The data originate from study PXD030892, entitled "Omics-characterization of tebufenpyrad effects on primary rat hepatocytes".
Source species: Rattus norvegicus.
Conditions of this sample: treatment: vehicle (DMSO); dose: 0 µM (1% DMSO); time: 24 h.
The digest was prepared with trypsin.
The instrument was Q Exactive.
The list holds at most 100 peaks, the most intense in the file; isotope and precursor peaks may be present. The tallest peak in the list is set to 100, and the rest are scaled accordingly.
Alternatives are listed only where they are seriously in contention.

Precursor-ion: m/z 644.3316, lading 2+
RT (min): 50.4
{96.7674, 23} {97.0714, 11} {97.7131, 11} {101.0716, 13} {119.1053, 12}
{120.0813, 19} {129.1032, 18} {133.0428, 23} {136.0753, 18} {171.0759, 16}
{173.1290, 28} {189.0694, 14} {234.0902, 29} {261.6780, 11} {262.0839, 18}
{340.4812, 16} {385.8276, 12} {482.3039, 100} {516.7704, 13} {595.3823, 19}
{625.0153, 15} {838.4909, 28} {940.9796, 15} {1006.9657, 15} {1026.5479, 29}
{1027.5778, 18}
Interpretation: C(cam)TSTGWIPLPR (90%)
Mods: carbamidomethylation on C1
Calculated mass: 1286.6441 Da
Precursor error: +3.5 ppm
Explained intensity: 40%
From protein: Cfh protein (Cfhr2l1, Q5FVP9)
Protein positions: 70-80
Species: Rattus norvegicus
Observed mass: 1286.649 Da
Annotation: y4 at 482.3039 | y5 at 595.3823 | y7 at 838.4909 | b2 at 262.0839 | a1 at 133.0428 | a2 at 234.0902